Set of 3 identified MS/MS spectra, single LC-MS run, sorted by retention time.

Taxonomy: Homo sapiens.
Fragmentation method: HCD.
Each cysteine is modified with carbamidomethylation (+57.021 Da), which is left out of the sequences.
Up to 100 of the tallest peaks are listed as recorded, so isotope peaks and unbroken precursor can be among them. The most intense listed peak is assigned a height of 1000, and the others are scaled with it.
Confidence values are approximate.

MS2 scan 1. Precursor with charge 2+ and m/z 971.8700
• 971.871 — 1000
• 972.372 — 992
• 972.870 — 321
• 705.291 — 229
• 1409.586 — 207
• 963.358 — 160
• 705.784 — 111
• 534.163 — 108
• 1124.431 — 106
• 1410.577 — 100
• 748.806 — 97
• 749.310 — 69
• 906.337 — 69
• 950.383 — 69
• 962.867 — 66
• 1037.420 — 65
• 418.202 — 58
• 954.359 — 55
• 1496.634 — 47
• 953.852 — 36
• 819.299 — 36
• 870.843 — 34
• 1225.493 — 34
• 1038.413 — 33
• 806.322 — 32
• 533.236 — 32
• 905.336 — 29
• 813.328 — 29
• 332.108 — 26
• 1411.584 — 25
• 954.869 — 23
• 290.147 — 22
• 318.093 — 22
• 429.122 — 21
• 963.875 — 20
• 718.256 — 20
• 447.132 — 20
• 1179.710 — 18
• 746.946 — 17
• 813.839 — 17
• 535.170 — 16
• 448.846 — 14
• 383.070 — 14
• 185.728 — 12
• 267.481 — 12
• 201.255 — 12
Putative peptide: SDDESPSTSSGSSDADQRD
Confidence: almost certain
Runners-up: none
Formula: C71H111N23O41
Calculated monoisotopic mass: 1941.7308 Da
Error: -2.7 ppm
Explained intensity: 91%
Ion assignments:
- 971.871: parent^2
- 972.372: parent^2 M+1
- 972.870: parent^2 M+2
- 705.291: y14^2
- 1409.586: y14
- 963.358: parent-NH3^2
- 534.163: b5
- 1124.431: y11
- 1410.577: y14 M+1
- 748.806: y15^2
- 749.310: y15^2 M+1
- 906.337: b9
- 950.383: y9
- 962.867: parent-H2O^2
- 1037.420: y10
- 418.202: y3
- 1496.634: y15
- 819.299: b8
- 870.843: y17^2
- 1225.493: y12
- 806.322: y7
- 533.236: y4
- 905.336: b18^2
- 813.328: y16^2
- 332.108: DES internal
- 1411.584: y14 M+2
- 290.147: y2
- 318.093: b3
- 429.122: b4-H2O
- 718.256: b7
- 447.132: b4
- 535.170: b5 M+1

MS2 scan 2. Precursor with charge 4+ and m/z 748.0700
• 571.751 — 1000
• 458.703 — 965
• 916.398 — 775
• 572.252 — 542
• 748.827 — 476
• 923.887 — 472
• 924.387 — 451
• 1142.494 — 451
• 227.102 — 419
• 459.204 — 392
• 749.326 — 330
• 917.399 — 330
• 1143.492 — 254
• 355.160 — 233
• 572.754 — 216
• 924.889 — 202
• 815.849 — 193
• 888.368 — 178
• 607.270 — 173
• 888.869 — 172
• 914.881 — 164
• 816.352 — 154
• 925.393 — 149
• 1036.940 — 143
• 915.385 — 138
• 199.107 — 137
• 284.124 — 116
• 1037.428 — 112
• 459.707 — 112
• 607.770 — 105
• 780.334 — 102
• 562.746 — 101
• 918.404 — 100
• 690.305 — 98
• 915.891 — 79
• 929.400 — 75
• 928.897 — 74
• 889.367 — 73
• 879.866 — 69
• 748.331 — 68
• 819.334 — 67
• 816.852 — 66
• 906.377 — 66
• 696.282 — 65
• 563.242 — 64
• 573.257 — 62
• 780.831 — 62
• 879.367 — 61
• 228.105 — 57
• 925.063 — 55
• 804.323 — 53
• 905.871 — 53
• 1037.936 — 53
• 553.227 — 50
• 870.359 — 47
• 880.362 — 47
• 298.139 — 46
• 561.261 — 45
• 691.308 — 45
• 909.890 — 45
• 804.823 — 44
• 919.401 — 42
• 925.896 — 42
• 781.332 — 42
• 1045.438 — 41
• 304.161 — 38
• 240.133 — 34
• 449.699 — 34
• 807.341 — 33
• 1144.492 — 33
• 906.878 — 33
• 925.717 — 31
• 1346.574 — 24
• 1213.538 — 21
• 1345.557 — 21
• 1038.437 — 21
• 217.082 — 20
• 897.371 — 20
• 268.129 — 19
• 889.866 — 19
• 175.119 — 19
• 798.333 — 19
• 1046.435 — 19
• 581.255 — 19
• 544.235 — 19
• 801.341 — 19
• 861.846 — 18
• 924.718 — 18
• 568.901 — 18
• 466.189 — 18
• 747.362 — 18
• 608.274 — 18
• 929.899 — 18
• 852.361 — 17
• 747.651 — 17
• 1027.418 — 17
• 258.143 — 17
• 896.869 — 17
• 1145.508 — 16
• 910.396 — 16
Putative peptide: ESPSTSSGSSDADQRDPAAPEPEEQEER selected as M+1
Confidence: highly likely
Runners-up: none
Formula: C117H182N36O56
Calculated monoisotopic mass: 2987.2500 Da
Explained intensity: 78%
Ion assignments:
- 571.751: y9^2
- 458.703: y7^2
- 916.398: y7
- 572.252: y9^2 M+1
- 923.887: b19^2
- 924.387: b19^2 M+1
- 1142.494: y9
- 227.102: PE internal
- 459.204: y7^2 M+1
- 917.399: y7 M+1
- 1143.492: y9 M+1
- 355.160: DPAA internal
- 572.754: y9^2 M+2
- 924.889: b19^2 M+2
- 888.368: b18^2
- 607.270: y10^2
- 888.869: b18^2 M+1
- 914.881: b19-H2O^2
- 925.393: b19^2 M+3
- 1036.940: b21^2
- 915.385: b19-H2O^2 M+1
- 199.107: PE-CO internal
- 284.124: DPA internal
- 459.707: y7^2 M+2
- 607.770: y10^2 M+1
- 562.746: y9-H2O^2
- 918.404: y7 M+2
- 690.305: y5
- 915.891: b19-H2O^2 M+2
- 889.367: b18^2 M+2
- 879.866: b18-H2O^2 M+1
- 563.242: y9-H2O^2 M+1
- 573.257: y9^2 M+3
- 879.367: b18-H2O^2
- 228.105: PE internal M+1
- 804.323: b16^2
- 880.362: b18-H2O^2 M+2
- 298.139: APE internal
- 561.261: y4
- 691.308: y5 M+1
- 804.823: b16^2 M+1
- 919.401: y7 M+3
- 1045.438: y8
- 304.161: y2
- 240.133: PAA internal
- 449.699: y7-H2O^2
- 1144.492: y9 M+2
- 1213.538: y10
- 217.082: b2
- 889.866: b18^2 M+3
- 175.119: y1
- 1046.435: y8 M+1
- 544.235: y4-NH3
- 801.341: y6-H2O
- 608.274: y10^2 M+2

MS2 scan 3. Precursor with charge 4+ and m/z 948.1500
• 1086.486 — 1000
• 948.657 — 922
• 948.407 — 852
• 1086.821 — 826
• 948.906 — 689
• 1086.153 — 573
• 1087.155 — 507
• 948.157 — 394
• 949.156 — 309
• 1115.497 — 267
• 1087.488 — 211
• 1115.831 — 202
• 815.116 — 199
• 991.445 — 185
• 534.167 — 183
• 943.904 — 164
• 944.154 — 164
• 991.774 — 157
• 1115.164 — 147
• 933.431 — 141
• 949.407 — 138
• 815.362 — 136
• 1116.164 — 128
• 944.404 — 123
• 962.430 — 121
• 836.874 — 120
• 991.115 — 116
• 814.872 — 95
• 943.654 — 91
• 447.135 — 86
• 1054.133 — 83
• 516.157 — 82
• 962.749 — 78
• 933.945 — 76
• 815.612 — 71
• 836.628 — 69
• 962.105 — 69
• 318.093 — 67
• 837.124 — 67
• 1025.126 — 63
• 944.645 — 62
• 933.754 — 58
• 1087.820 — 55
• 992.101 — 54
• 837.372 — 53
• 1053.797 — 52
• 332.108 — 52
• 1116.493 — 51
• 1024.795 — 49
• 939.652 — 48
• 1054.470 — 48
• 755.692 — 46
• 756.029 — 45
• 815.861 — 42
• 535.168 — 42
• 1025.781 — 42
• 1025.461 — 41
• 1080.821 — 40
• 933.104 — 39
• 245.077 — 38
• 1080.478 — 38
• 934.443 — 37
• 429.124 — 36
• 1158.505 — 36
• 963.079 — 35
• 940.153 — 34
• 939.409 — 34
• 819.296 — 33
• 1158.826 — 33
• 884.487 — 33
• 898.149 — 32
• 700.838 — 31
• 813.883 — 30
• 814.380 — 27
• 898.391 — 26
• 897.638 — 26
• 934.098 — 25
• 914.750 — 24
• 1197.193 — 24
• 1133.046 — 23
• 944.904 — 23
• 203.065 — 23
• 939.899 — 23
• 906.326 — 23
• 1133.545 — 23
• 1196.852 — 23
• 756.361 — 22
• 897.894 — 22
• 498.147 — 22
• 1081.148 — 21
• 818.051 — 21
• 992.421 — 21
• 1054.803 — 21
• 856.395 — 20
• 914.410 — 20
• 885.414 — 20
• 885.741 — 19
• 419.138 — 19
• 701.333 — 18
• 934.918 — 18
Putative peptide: SDDESPSTSSGSSDADQRDPAAPEPEEQEERKPSAT
Confidence: highly likely
Runners-up: none
Formula: C149H233N45O71
Calculated monoisotopic mass: 3788.6005 Da
Error: -7.8 ppm
Explained intensity: 77%
Ion assignments:
- 1086.486: y31^3 M+1
- 948.657: parent^4 M+2
- 948.407: parent^4 M+1
- 1086.821: y31^3 M+2
- 948.906: parent^4 M+3
- 1086.153: y31^3
- 1087.155: y31^3 M+3
- 948.157: parent^4
- 1115.497: y32^3 M+1
- 1115.831: y32^3 M+2
- 991.445: y28^3 M+1
- 534.167: b5
- 943.904: parent-NH3^4
- 944.154: parent-NH3^4 M+1
- 991.774: y28^3 M+2
- 1115.164: y32^3
- 933.431: y17^2
- 1116.164: y32^3 M+3
- 944.404: parent-NH3^4 M+2
- 991.115: y28^3
- 943.654: parent-H2O^4
- 447.135: b4
- 1054.133: y30^3 M+1
- 516.157: b5-H2O
- 962.105: y27^3
- 318.093: b3
- 1025.126: y29^3 M+1
- 992.101: y28^3 M+3
- 1053.797: y30^3
- 332.108: DES internal
- 1024.795: y29^3
- 1054.470: y30^3 M+2
- 755.692: y20^3
- 756.029: y20^3 M+1
- 535.168: b5 M+1
- 1025.461: y29^3 M+2
- 933.104: y26^3
- 245.077: DE internal
- 429.124: b4-H2O
- 819.296: b8
- 898.149: y34^4 M+2
- 700.838: y12^2
- 813.883: y14^2
- 814.380: y14^2 M+1
- 898.391: y34^4 M+3
- 897.638: y34^4
- 1133.046: y20^2
- 203.065: b2
- 906.326: b9
- 1133.545: y20^2 M+1
- 756.361: y20^3 M+2
- 897.894: y34^4 M+1
- 1054.803: y30^3 M+3
- 419.138: a4